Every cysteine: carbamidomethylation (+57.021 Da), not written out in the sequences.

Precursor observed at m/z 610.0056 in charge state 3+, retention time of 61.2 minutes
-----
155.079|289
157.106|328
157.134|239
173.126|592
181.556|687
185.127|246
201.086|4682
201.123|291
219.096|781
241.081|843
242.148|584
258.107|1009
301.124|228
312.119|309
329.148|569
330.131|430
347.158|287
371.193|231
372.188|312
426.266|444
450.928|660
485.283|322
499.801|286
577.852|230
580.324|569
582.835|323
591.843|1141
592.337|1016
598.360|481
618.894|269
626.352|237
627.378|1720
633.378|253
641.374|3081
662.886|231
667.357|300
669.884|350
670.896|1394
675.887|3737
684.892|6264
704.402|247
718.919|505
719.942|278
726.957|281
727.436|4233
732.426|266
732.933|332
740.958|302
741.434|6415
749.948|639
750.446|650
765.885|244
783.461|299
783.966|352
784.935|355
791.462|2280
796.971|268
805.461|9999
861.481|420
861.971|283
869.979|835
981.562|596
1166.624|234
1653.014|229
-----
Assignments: 219.096: y2+; 347.158: y3+; 485.283: b4+; 598.360: b5+; 426.266: b7++; 499.801: b8++; 591.843: b10++; 641.374: b11++; 684.892: b12++; 741.434: b13++; 805.461: b14++; 869.979: b15++; 201.086: y2-H2O+; 329.148: y3-H2O+; 330.131: y3-NH3+; 981.562: b8-NH3+; 582.835: b10-H2O++; 675.887: b12-H2O++; 732.426: b13-H2O++; 732.933: b13-NH3++; 861.481: b15-NH3++; 201.123: int LS; 242.148: int QL; 258.107: int QE; 371.193: int LQE
Proposed peptide: RQLSLPRFPSVSLQEA
Confidence: 99%
Mods: none | Formula: C81H134N24O24 | Error: -2.9 ppm | Share of listed intensity explained: 66% | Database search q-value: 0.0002 | Protein match: Proline-rich protein 4 (PRR4, Q16378) | Precursor neutral mass: 1826.995 Da

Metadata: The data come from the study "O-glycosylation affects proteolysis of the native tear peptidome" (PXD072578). The sample was prepared from Homo sapiens. Recorded for this sample: material: tear fluid; extract: endogenous peptides (10 kDa filtrate). Peptides analyzed as is, no protease digest. Note that the data were acquired on Orbitrap Eclipse with HCD fragmentation.